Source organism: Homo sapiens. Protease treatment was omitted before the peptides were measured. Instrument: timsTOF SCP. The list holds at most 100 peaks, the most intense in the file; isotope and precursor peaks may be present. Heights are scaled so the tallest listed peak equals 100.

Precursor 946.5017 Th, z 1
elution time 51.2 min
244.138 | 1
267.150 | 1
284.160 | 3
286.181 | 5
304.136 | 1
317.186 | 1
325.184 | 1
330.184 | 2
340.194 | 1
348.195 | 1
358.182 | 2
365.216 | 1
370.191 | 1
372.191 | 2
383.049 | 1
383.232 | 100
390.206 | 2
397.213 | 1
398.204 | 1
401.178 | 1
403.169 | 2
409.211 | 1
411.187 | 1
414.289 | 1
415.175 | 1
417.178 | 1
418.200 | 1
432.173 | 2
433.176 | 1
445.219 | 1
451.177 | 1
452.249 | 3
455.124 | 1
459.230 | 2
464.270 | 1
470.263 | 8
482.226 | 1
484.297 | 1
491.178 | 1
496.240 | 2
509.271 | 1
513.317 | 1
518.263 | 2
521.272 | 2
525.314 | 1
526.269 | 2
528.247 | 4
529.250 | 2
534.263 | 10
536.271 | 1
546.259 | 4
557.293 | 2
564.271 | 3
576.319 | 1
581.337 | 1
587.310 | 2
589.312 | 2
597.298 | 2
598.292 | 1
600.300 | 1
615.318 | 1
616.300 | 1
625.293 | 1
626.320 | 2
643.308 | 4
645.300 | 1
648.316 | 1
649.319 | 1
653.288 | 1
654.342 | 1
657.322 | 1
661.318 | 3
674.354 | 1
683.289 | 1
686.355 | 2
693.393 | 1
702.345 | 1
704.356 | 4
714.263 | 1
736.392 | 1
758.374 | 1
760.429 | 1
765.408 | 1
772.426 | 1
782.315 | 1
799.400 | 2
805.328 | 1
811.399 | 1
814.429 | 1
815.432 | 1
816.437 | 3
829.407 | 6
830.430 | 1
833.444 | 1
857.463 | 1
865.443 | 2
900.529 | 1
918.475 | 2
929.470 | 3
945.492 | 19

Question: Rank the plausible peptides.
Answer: {"ELFSSPPAV": 0.99}

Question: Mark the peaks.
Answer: 286.181: y3, 330.184: int(LFS-18), 348.195: int(LFS), 365.216: y4-18, 383.232: y4, 390.206: b3, 452.249: y5-18, 459.230: b4-18, 470.263: y5, 536.271: a5, 546.259: b5-18, 557.293: y6, 564.271: b5, 643.308: b6-18, 661.318: b6, 686.355: y7-18, 704.356: y7, 758.374: b7, 811.399: b8-18, 829.407: b8, 929.470: prec-17
Probable second peptide in the scan: LPPYSGTVL [z=1] - 615.318: b6, 736.392: y7, 815.432: b8, 833.444: y8